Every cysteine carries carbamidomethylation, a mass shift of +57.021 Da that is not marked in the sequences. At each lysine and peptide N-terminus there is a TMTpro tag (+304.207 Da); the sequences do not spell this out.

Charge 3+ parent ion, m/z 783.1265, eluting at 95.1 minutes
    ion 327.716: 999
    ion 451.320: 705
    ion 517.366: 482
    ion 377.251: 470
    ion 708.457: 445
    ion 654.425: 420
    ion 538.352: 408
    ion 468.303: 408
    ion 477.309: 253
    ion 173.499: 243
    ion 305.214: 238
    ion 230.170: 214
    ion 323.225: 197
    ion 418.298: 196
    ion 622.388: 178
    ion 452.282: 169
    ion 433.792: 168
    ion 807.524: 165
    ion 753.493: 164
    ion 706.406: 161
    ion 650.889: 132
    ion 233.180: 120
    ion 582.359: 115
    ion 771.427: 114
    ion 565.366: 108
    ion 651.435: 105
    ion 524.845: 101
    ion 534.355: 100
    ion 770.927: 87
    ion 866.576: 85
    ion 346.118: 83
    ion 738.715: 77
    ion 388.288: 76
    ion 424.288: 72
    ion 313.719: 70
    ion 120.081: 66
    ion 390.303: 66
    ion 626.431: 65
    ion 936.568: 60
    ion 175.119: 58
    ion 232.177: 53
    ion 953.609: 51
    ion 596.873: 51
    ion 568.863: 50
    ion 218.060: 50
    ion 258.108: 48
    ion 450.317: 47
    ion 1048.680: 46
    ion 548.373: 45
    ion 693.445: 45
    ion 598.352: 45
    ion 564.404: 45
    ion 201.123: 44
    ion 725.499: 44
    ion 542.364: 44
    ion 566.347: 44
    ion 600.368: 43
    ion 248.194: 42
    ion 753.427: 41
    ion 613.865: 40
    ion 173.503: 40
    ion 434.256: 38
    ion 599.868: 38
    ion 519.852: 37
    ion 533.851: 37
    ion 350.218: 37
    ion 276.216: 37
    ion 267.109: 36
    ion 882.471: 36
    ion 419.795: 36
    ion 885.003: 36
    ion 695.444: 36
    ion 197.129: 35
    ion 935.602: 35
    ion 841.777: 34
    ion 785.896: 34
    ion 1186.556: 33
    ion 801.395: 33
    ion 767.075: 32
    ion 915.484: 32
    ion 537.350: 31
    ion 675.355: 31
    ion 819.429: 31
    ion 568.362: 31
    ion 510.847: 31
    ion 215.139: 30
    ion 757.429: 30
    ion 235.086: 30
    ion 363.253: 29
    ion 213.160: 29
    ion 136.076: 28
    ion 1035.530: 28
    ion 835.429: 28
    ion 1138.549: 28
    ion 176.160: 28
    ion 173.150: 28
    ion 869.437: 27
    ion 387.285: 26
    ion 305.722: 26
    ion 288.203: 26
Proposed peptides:
1. LVHVLSLCGQEVGLSK, 99%
Theoretical neutral mass: 2346.3590 Da
Precursor mass error: -0.6 ppm
Explained intensity: 65%
Backbone bonds with an ion: 14 of 15
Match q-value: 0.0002
Identified fragments: LS internal (201.123), VL internal (213.160), CG internal (218.060), QE internal (258.108), whole tag (305.214), b3++ (327.716), CGQ internal (346.118), HVL internal (350.218), b4++ (377.251), a1 (390.303), b1 (418.298), b5++ (433.792), y1 (451.320), b6-H2O++ (468.303), b6++ (477.309), b2 (517.366), b7-H2O++ (524.845), b7++ (533.851), y2 (538.352), b8++ (613.865), a3 (626.431), y3 (651.435), b3 (654.425), b10++ (706.406), y4 (708.457), a4 (725.499), b4 (753.493), b11++ (770.927), b11++ M+1 (771.427), y5 (807.524), b5 (866.576), b6-H2O (935.602), y6 (936.568), b6 (953.609), b7-H2O (1048.680)

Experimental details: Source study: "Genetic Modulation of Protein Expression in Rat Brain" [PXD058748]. organism=Rattus norvegicus. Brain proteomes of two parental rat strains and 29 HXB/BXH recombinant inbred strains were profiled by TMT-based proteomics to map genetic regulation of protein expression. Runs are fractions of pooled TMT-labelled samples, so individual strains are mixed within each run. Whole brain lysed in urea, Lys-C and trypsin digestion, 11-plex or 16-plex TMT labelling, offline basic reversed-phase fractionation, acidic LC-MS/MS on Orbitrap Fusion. Conditions of this sample: material: whole brain. enzyme=trypsin. Instrument used: Orbitrap Fusion. Fragmentation used: HCD.